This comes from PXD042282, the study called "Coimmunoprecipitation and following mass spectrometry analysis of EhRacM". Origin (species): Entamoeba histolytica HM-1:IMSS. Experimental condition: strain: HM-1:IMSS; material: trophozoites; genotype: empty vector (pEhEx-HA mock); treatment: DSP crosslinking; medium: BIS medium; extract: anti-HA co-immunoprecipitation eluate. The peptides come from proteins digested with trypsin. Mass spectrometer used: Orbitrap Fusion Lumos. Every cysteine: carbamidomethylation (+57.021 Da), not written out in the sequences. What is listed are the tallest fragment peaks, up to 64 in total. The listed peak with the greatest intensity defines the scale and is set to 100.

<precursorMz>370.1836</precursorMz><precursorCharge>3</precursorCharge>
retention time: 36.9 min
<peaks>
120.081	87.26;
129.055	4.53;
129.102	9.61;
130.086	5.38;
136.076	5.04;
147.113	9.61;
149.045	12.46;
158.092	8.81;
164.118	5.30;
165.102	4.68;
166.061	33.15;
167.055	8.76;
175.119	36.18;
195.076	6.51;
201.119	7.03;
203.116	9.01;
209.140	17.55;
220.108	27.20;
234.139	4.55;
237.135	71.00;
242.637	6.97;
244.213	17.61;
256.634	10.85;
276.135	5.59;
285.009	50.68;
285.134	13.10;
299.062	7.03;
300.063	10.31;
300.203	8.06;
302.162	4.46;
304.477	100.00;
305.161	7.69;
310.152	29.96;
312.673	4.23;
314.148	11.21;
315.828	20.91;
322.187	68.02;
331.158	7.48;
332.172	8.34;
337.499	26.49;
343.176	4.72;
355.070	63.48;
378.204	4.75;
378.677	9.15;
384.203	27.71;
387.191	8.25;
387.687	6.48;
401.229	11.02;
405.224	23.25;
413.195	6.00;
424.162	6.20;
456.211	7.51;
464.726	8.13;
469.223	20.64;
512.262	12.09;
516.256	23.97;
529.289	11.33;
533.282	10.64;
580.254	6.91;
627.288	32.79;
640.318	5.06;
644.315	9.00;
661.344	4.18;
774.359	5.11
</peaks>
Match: VHFQQM[+15.9949]FR - almost certain
PTMs: oxidation on M6
Chemical formula: C50H73N15O12S
Monoisotopic mass: 1107.5284 Da
Bond coverage: 6 of 7
Observed mass: 1107.529 Da
Peak labels: [(120.08, "Imm-F"), (237.14, "b2"), (322.19, "y2"), (175.12, "y1"), (384.20, "b3"), (405.22, "y3-CH4SO"), (469.22, "y3"), (209.14, "a2"), (512.26, "b4"), (256.63, "b4++"), (533.28, "y4-CH4SO"), (158.09, "y1-NH3"), (305.16, "y2-NH3"), (580.25, "y4-NH3"), (413.20, "internal HFQ"), (640.32, "b5"), (661.34, "y5-CH4SO")]